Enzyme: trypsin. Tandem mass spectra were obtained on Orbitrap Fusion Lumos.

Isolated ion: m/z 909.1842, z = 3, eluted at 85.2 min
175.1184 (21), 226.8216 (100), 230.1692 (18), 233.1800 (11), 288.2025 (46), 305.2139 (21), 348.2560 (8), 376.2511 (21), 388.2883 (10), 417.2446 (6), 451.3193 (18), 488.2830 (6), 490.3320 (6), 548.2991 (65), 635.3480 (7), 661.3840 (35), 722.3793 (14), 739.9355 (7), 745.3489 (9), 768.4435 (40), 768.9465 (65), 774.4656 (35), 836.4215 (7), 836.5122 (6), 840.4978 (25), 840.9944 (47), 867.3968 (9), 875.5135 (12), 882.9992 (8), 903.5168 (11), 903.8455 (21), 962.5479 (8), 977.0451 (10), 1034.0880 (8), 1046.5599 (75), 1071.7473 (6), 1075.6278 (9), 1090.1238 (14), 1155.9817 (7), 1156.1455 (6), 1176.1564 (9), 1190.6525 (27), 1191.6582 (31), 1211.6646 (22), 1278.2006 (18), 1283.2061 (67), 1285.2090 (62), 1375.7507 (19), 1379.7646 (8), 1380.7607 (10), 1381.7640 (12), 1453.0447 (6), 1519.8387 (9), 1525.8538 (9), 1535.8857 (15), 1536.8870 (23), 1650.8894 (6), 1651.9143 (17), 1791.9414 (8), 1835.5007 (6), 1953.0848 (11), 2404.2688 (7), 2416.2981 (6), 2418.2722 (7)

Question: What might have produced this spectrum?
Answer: (tmtpro)-AGDIITSLN(deam)GK(tmtpro)PLNSFAELR (prob. 0.99)

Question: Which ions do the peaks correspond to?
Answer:
175.1184: y1
288.2025: y2
417.2446: y3
488.2830: y4
635.3480: y5
722.3793: y6
836.4215: y7
1046.5599: y9
739.9355: y10++
1535.8857: y11
768.4435: y11++
376.2511: b1
548.2991: b3
661.3840: b4
774.4656: b5
875.5135: b6
962.5479: b7
1075.6278: b8
1190.6525: b9
840.4978: b11++
348.2560: a1
903.5168: prec-NH3+++
305.2139: tag ion
768.9465: y11++ 13C
840.9944: b11++ 13C
903.8455: prec-NH3+++ 13C
1191.6582: b9 13C
1536.8870: y11 13C

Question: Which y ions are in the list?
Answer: y1, y2, y3, y4, y5, y6, y7, y9, y10 and y11.

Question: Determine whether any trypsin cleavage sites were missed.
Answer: No site was missed.